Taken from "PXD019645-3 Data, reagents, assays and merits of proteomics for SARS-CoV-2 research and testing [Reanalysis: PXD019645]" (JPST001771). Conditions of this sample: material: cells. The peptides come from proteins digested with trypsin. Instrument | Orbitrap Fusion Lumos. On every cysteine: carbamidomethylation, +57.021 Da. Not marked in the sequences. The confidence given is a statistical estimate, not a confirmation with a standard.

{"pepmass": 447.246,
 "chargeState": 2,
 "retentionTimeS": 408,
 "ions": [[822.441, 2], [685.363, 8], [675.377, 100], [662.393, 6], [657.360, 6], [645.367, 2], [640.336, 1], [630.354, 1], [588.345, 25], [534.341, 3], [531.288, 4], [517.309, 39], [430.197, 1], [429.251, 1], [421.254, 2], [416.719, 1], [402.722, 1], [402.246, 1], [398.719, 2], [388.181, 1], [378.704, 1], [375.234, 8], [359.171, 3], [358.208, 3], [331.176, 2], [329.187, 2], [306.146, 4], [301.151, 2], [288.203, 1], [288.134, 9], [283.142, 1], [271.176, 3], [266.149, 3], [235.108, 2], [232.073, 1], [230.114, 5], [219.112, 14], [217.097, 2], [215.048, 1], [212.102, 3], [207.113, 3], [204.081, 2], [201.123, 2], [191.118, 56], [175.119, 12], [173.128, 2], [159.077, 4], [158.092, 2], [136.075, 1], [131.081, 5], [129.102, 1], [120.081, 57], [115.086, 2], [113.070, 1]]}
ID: AFSAAASLR, probability 99%
Modified residues: none
Molecular formula: C39H64N12O12
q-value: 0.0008
Observed mass: 892.477 Da
Order not fixed by the main ion series: none
Peak labels:
- F immonium, 120.081
- int. SA-CO, 131.081
- y_1-NH3, 158.092
- int. SA, 159.077
- int. SL-CO, 173.128
- y_1, 175.119
- a_2, 191.118
- int. SL, 201.123
- int. FS-CO, 207.113
- int. SAA-H2O, 212.102
- int. FS-H2O, 217.097
- b_2, 219.112
- int. SAA, 230.114
- int. FS, 235.108
- y_2-NH3, 271.176
- b_3-H2O, 288.134
- y_2, 288.203
- int. SAAA, 301.151
- b_3, 306.146
- y_7-H2O++, 329.187
- y_3-NH3, 358.208
- b_4-H2O, 359.171
- y_3, 375.234
- y_8-H2O++, 402.722
- y_5, 517.309
- y_6, 588.345
- y_7-H2O, 657.360
- y_7, 675.377
- y_8, 822.441